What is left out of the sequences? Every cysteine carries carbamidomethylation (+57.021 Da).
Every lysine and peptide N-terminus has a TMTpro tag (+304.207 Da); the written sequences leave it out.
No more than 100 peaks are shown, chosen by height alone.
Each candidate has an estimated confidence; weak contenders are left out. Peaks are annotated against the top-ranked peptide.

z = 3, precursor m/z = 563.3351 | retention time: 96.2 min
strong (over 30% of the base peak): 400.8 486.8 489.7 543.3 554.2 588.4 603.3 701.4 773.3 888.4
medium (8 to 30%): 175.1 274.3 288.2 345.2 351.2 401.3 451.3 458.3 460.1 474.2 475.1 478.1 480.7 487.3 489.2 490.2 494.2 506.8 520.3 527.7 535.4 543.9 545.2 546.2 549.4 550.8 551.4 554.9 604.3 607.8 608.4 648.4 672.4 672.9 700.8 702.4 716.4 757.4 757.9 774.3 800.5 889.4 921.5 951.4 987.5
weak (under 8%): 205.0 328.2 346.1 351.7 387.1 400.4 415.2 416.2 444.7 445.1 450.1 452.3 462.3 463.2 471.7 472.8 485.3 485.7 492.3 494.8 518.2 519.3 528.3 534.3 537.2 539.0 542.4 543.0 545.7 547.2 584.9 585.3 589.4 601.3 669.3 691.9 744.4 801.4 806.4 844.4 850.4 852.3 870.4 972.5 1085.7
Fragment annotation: b5++ 400.8 | b4+ 701.4 | b8++ 543.3 | b7++ 486.8 | y5+ 603.3 | y8+ 888.4 | b3+ 588.4 | y7+ 773.3 | b9++ 607.8 | y3+ 345.2 | b12++ 757.4 | y4+ 474.2 | b11++ 700.8 | b10++ 672.4 | y9++ 494.2 | b5+ 800.5 | y6+ 716.4 | y2+ 288.2 | b4+ iso1 702.4 | y10++ 550.8 | y8+ iso1 889.4 | y1+ 175.1 | y7+ iso1 774.3 | y4+ iso1 475.1 | y9+ 987.5 | y5+ iso1 604.3 | b6++ 458.3 | b7+ 972.5 | y8++ 444.7 | b3+ iso1 589.4 | y7++ 387.1 | y3-NH3+ 328.2 | y8-H2O+ 870.4 | b5+ iso1 801.4 | y5-H2O+ 585.3 | b8+ 1085.7
Top hit: AIVLVDGLEEGLR (prob. 0.50); AIVLVDGIEEGLR (prob. 0.50)

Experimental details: The biological source of the sample is Streptomyces formicae. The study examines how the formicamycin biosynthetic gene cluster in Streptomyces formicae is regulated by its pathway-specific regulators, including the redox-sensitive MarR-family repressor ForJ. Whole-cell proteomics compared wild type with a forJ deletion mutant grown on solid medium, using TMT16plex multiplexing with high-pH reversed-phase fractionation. Sample conditions: material: whole-cell biomass; medium: SFM agar; time: 5 days growth. Digested with trypsin. Tandem mass spectra were obtained on Orbitrap Eclipse by means of CID fragmentation. Expect fragment mass errors of up to 0.5 m/z.